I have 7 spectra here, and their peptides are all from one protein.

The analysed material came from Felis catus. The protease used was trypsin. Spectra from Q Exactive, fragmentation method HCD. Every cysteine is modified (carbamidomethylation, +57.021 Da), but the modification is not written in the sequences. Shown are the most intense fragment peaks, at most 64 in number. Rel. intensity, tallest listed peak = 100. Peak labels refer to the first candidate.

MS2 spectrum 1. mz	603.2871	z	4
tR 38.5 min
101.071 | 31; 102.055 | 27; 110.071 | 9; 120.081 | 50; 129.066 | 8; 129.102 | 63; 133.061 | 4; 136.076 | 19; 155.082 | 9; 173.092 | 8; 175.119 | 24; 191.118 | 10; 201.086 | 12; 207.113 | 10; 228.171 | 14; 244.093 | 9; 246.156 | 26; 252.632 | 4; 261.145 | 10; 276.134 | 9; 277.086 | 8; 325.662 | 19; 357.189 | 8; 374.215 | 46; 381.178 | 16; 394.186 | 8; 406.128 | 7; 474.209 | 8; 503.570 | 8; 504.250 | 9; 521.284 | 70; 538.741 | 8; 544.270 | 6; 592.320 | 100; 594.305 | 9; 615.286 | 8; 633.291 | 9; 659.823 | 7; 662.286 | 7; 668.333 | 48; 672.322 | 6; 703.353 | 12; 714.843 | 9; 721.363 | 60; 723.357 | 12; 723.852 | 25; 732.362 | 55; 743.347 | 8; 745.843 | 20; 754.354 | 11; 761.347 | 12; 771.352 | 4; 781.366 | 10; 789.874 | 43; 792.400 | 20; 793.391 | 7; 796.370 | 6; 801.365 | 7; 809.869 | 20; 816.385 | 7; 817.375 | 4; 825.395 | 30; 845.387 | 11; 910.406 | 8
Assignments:
175.119  y(1) +R
246.156  y(2) +A
374.215  y(3) +Q
521.284  y(4) +F
261.145  y(4)++
592.320  y(5) +A
721.363  y(6) +E
792.400  y(7) +A
668.333  y(11)++
732.362  y(12)++ +Q
789.874  y(13)++ +D
825.395  y(14)++ +A
228.171  b(2) +VK
504.250  b(4) +M(ox)E
633.291  b(5) +E
761.347  b(6) +Q
381.178  b(6)++
474.209  b(8)++ +AD
745.843  b(12)++
809.869  b(13)++ +Q
845.387  b(14)++ +A
703.353  y(6)-H2O
594.305  y(10)-NH3++
659.823  y(11)-NH3++
723.357  y(12)-H2O++
723.852  y(12)-NH3++
781.366  y(13)-NH3++
816.385  y(14)-H2O++
615.286  b(5)-H2O
173.092  internal-AE-CO
201.086  internal-AE
244.093  internal-DQ
276.134  internal-FQ
277.086  internal-M(ox)E
406.128  internal-M(ox)EE
544.270  internal-QMRQ
101.071  Q immonium
102.055  E immonium
120.081  F immonium
Top hit: VKM(ox)EEQADQMRQQAEAFQAR
Confidence: very strong, 99%

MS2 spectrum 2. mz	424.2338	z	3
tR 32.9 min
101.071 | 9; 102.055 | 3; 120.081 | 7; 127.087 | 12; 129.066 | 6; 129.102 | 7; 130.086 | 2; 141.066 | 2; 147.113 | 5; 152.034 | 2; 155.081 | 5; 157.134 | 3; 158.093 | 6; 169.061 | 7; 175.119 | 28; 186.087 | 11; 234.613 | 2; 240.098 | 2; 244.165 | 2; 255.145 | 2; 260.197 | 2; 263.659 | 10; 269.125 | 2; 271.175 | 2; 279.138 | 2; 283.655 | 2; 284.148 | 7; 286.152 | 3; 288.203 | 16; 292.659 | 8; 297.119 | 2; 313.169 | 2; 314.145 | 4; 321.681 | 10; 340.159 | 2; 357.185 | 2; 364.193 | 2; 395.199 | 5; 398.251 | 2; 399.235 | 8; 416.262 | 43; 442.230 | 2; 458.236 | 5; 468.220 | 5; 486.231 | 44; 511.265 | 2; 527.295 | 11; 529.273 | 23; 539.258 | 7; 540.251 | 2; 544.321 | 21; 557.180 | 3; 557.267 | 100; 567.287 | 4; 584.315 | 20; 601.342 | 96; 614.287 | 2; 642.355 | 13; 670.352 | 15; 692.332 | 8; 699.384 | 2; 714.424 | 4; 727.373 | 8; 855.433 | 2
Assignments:
175.119  y(1) +R
288.203  y(2) +L
416.262  y(3) +Q
544.321  y(4) +Q
601.342  y(5) +G
714.424  y(6) +L
286.152  b(2) +ER
357.185  b(3) +A
486.231  b(4) +E
557.267  b(5) +A
279.138  b(5)++
670.352  b(6) +L
727.373  b(7) +G
364.193  b(7)++
855.433  b(8) +Q
158.093  y(1)-NH3
271.175  y(2)-NH3
398.251  y(3)-H2O
399.235  y(3)-NH3
527.295  y(4)-NH3
584.315  y(5)-NH3
292.659  y(5)-NH3++
269.125  b(2)-NH3
340.159  b(3)-NH3
468.220  b(4)-H2O
234.613  b(4)-H2O++
539.258  b(5)-H2O
102.055  a(1)
458.236  a(4)
529.273  a(5)
642.355  a(6)
186.087  internal-GQ
314.145  internal-GQQ
101.071  Q immonium
Top hit: ERAEALGQQLR
Confidence: very strong, 99%

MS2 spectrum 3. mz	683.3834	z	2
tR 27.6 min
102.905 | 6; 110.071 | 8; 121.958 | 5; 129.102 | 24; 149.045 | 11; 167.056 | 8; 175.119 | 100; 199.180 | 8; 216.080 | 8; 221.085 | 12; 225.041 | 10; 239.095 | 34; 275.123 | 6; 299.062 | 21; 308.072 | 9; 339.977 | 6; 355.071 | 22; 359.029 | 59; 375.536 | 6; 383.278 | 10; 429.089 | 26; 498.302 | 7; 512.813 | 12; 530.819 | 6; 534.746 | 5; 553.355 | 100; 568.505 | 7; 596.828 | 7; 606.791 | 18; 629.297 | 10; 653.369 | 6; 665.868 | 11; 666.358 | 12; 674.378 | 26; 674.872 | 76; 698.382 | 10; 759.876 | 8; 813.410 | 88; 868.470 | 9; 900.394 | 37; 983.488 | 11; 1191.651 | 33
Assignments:
175.119  y(1) +R
553.355  y(4) +LHK
868.470  y(7) +AED
983.488  y(8) +D
383.278  b(3) +LLR
498.302  b(4) +D
698.382  b(6) +AE
813.410  b(7) +D
1191.651  b(10) +LHK
199.180  a(2)
674.378  precursor-H2O++
674.872  precursor-NH3++
110.071  H immonium
Top hit: LLRDAEDLHKR
Confidence: very strong, 98%

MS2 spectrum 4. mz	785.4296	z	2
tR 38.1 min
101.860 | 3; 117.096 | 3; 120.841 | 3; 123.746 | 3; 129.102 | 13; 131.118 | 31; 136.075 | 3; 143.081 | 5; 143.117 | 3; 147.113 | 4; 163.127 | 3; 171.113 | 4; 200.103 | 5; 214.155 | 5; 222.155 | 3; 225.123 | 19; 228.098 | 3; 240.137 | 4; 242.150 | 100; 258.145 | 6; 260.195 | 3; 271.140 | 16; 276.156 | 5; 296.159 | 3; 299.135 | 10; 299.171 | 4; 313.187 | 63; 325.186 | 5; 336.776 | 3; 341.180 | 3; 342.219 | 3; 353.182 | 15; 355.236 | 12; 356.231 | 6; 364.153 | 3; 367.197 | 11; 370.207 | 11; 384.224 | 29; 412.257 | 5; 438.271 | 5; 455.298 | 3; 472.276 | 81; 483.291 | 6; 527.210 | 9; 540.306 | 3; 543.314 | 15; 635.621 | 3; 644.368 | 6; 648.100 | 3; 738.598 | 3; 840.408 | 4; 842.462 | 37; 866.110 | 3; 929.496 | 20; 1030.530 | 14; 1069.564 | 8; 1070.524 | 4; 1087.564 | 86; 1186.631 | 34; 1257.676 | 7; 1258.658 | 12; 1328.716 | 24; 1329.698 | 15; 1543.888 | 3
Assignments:
147.113  y(1) +K
276.156  y(2) +E
472.276  y(4) +PV
543.314  y(5) +A
644.368  y(6) +T
842.462  y(8) +PT
929.496  y(9) +S
1030.530  y(10) +T
1087.564  y(11) +G
1186.631  y(12) +V
1257.676  y(13) +A
1328.716  y(14) +A
242.150  b(2) +LQ
313.187  b(3) +A
384.224  b(4) +A
483.291  b(5) +V
129.102  y(1)-H2O
258.145  y(2)-H2O
1069.564  y(11)-H2O
225.123  b(2)-NH3
296.159  b(3)-NH3
367.197  b(4)-NH3
214.155  a(2)
356.231  a(4)
455.298  a(5)
143.081  internal-AA
143.117  internal-AV-CO
171.113  internal-AV
200.103  internal-QA
271.140  internal-QAA
299.171  internal-AAVG
370.207  internal-QAAV
Top hit: LQAAVGTSPTTAPVEK
Confidence: very strong, 99%

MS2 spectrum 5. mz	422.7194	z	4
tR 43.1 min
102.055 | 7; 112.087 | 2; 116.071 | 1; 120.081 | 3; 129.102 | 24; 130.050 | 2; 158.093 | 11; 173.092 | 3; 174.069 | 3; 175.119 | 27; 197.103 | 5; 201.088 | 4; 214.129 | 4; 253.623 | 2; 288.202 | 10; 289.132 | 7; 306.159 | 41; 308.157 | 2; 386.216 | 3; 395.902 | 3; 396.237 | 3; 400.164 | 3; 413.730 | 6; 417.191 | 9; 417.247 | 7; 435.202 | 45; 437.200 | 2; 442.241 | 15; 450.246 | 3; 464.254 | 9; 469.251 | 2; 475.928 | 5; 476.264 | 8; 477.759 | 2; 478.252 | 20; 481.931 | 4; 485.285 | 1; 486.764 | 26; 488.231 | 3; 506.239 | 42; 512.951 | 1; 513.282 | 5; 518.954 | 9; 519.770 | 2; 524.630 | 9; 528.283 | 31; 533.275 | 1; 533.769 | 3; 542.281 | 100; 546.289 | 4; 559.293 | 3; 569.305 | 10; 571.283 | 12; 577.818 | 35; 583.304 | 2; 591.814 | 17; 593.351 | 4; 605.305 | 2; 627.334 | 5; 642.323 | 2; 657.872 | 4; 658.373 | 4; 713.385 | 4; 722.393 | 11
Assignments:
175.119  y(1) +R
306.159  y(2) +M
435.202  y(3) +E
506.239  y(4) +A
253.623  y(4)++
605.305  y(5) +V
559.293  y(9)++
214.129  b(2) +GR
442.241  b(4) +LD
571.283  b(5) +E
413.730  b(7)++ +VR
478.252  b(8)++ +E
542.281  b(9)++ +Q
591.814  b(10)++ +V
627.334  b(11)++ +A
158.093  y(1)-NH3
289.132  y(2)-NH3
417.191  y(3)-H2O
488.231  y(4)-H2O
197.103  b(2)-NH3
469.251  b(8)-H2O++
533.275  b(9)-H2O++
533.769  b(9)-NH3++
583.304  b(10)-NH3++
173.092  internal-AE-CO
201.088  internal-AE
102.055  E immonium
112.087  R-NH3 immonium
Top hit: GRLDEVREQVAEMR
Confidence: very strong, 99%

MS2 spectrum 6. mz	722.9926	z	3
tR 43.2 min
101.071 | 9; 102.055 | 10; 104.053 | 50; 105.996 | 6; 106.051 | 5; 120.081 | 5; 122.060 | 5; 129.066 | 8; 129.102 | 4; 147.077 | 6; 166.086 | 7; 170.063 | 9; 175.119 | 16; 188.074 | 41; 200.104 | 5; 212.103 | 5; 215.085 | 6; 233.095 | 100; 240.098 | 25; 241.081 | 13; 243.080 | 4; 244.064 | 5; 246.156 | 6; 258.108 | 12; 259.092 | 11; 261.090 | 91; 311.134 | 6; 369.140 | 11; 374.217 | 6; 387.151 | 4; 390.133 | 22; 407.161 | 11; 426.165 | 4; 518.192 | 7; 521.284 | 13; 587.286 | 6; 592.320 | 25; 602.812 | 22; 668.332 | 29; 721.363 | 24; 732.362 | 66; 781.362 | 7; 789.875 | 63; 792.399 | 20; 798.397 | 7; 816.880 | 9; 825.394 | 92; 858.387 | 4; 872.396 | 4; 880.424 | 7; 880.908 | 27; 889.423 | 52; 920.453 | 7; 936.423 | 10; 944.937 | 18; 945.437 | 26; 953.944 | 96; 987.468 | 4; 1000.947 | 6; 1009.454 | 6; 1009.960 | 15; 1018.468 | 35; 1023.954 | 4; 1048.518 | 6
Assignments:
175.119  y(1) +R
246.156  y(2) +A
374.217  y(3) +Q
521.284  y(4) +F
592.320  y(5) +A
721.363  y(6) +E
792.399  y(7) +A
920.453  y(8) +Q
1048.518  y(9) +Q
602.812  y(10)++ +R
668.332  y(11)++ +M
732.362  y(12)++ +Q
789.875  y(13)++ +D
825.394  y(14)++ +A
889.423  y(15)++ +Q
953.944  y(16)++ +E
1018.468  y(17)++ +E
261.090  b(2) +ME
390.133  b(3) +E
518.192  b(4) +Q
781.362  y(13)-NH3++
816.880  y(14)-NH3++
880.424  y(15)-H2O++
880.908  y(15)-NH3++
944.937  y(16)-H2O++
945.437  y(16)-NH3++
1009.454  y(17)-H2O++
1009.960  y(17)-NH3++
243.080  b(2)-H2O
233.095  a(2)
200.104  internal-QA
240.098  internal-EQ-H2O
241.081  internal-EE-H2O
258.108  internal-EQ
259.092  internal-EE
369.140  internal-EEQ-H2O
387.151  internal-EEQ
101.071  Q immonium
102.055  E immonium
104.053  M immonium
120.081  F immonium
Top hit: MEEQADQMRQQAEAFQAR
Confidence: very strong, 99%

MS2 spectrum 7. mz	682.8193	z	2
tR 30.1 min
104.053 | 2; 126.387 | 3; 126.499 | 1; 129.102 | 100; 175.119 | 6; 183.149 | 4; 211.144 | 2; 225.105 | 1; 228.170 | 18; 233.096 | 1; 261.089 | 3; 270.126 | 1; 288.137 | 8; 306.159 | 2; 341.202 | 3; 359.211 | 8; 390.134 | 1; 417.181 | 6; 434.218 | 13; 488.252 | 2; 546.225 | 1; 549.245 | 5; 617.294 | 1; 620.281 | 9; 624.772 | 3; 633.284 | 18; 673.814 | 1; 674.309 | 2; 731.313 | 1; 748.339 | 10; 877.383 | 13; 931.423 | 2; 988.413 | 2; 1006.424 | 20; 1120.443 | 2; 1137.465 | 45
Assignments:
175.119  y(1) +R
306.159  y(2) +M
434.218  y(3) +Q
549.245  y(4) +D
620.281  y(5) +A
748.339  y(6) +Q
877.383  y(7) +E
1006.424  y(8) +E
1137.465  y(9) +M
633.284  y(10)++ +K
228.170  b(2) +VK
359.211  b(3) +M
488.252  b(4) +E
617.294  b(5) +E
931.423  b(8) +QAD
731.313  y(6)-NH3
988.413  y(8)-H2O
1120.443  y(9)-NH3
624.772  y(10)-NH3++
211.144  b(2)-NH3
341.202  b(3)-H2O
673.814  precursor-H2O++
674.309  precursor-NH3++
233.096  internal-ME-CO
261.089  internal-ME
390.134  internal-MEE
104.053  M immonium
Top hit: VKMEEQADQMR
Confidence: very strong, 99%

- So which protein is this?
  Apolipoprotein E (NOP53, A0ABI7Y5R7).

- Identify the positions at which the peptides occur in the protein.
  LLRDAEDLHKR (379-389), ERAEALGQQLR (436-446), GRLDEVREQVAEMR (447-460), VKMEEQADQMR (461-471), VKMEEQADQMRQQAEAFQAR (461-480), MEEQADQMRQQAEAFQAR (463-480), LQAAVGTSPTTAPVEK (503-518).

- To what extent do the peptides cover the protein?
  Covered residues: 72/519 (14%).